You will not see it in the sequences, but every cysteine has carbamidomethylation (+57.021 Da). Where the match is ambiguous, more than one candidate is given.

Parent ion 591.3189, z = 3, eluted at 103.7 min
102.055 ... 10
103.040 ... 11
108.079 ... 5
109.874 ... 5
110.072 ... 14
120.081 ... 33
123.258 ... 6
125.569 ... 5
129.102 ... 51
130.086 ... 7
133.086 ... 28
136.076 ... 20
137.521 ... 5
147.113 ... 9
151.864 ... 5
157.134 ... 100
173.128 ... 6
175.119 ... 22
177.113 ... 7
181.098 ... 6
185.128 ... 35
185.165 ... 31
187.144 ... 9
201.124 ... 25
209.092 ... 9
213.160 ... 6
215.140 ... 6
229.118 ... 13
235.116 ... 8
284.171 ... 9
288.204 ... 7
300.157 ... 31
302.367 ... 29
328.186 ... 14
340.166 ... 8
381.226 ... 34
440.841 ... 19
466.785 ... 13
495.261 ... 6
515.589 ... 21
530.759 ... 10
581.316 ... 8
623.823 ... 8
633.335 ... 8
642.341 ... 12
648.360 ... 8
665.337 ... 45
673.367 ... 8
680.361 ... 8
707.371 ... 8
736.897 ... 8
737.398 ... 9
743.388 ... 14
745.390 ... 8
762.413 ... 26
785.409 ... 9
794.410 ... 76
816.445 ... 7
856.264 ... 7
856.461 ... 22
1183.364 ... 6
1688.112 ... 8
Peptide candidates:
1. ALDLLDKM[Oxidation]LTFNPHK | 99%
Molecular formula: C80H130N20O23S | Monoisotopic mass: 1770.9338 Da | Matched intensity: 57% | Backbone bonds with an ion: 11 of 14 | Protein match: Mitogen-activated protein kinase 1 (MAPK1, P28482) | Organism: Homo sapiens
Identified fragments: y1 = 147.11; y2 = 284.17; y3 = 381.23; y4 = 495.26; y5 = 642.34; y6 = 743.39; y7 = 856.46; y10^2 = 623.82; y11^2 = 680.36; y12^2 = 736.90; y13^2 = 794.41; b2 = 185.13; b3 = 300.16; y1-H2O = 129.10; y1-NH3 = 130.09; y11-CH4SO^2 = 648.36; y13-CH4SO^2 = 762.41; y13-H2O^2 = 785.41; a2 = 157.13; int(LT-CO) = 187.14; int(LD-CO) = 201.12; int(LT) = 215.14; int(LD) = 229.12; immonium H = 110.07; immonium F = 120.08; y12^2 isotope = 737.40

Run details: The analysed material came from Homo sapiens. Sample details: material: cultured breast cancer cells. The enzyme used for digestion was trypsin. Method used for fragmentation: HCD.